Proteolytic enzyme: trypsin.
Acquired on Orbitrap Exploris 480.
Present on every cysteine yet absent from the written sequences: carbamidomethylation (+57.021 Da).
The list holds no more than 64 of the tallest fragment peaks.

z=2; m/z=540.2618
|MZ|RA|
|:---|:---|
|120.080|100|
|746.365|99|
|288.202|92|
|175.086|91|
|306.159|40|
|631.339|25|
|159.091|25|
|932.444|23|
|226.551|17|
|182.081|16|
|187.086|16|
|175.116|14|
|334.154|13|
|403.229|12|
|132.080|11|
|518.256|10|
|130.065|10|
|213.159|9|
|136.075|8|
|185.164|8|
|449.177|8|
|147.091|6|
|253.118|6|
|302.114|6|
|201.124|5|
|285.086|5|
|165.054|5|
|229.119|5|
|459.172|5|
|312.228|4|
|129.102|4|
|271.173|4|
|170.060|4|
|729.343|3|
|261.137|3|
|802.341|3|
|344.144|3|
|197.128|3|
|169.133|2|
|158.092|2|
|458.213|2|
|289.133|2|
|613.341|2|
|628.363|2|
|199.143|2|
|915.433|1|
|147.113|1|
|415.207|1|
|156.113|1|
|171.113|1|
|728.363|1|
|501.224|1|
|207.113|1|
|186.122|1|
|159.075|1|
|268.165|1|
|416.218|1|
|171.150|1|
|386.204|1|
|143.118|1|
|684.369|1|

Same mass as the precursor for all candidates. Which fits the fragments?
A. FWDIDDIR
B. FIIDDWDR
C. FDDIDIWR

A, which is FWDIDDIR.

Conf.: 0.99
Peak identities:
120.080 → Imm-F
158.092 → y1-NH3+
159.091 → Imm-W
175.116 → y1+
201.124 → internal DI-CO
229.119 → internal DI
271.173 → y2-NH3+
288.202 → y2+
302.114 → internal WD
306.159 → a2+
334.154 → b2+
344.144 → internal DID
386.204 → y3-NH3+
403.229 → y3+
449.177 → b3+
458.213 → y7-NH3++
459.172 → internal DIDD
501.224 → y4-NH3+
518.256 → y4+
631.339 → y5+
729.343 → y6-NH3+
746.365 → y6+
932.444 → y7+